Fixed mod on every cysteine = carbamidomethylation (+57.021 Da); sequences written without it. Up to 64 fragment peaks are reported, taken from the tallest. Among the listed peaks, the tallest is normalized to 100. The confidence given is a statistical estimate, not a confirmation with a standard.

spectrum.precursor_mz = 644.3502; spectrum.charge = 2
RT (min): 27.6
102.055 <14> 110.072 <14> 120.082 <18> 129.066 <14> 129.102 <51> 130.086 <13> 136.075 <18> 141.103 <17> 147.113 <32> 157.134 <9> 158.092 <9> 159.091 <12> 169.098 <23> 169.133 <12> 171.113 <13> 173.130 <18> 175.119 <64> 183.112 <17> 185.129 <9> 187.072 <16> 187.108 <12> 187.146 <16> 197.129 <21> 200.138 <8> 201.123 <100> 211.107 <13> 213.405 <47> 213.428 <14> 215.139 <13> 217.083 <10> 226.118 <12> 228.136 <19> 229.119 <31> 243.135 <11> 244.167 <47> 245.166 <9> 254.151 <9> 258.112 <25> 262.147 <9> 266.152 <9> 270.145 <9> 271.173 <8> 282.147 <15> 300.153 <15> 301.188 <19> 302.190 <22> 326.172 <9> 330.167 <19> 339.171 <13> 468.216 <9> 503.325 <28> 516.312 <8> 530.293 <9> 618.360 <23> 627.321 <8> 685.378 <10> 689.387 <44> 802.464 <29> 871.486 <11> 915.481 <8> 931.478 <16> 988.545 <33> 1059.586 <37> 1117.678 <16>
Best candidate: EVAGELADSLRK
Assignment confidence: 99%
Modified residues: none; Formula: C54H94N16O20; Cleavages seen: 7 of 11; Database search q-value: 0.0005; Protein: DUF3710 domain-containing protein (A4S10_02823, A0A045GVF3); Position in protein: 123-134; Observed mass: 1286.686 Da; Order not fixed by the main ion series: E1-V2, G4-E5, S9-R11
Annotation:
a1	102.055
y1-H2O	129.102
y1-NH3	130.086
y1	147.113
a2	201.123
b2-H2O	211.107
internal VAG	228.136
b2	229.119
b3-H2O	282.147
b3	300.153
b4-H2O	339.171
b5-H2O	468.216
y4	503.325
y10^2	530.293
y5	618.360
y6	689.387
y7	802.464
y9	988.545
y10	1059.586

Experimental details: This one is from Mycobacterium tuberculosis. Sample details: material: cells; medium: Middlebrook 7H9 with OADC; extract: whole-cell lysate, in-gel trypsin digest. Proteins were digested with trypsin. Data acquired on Q Exactive.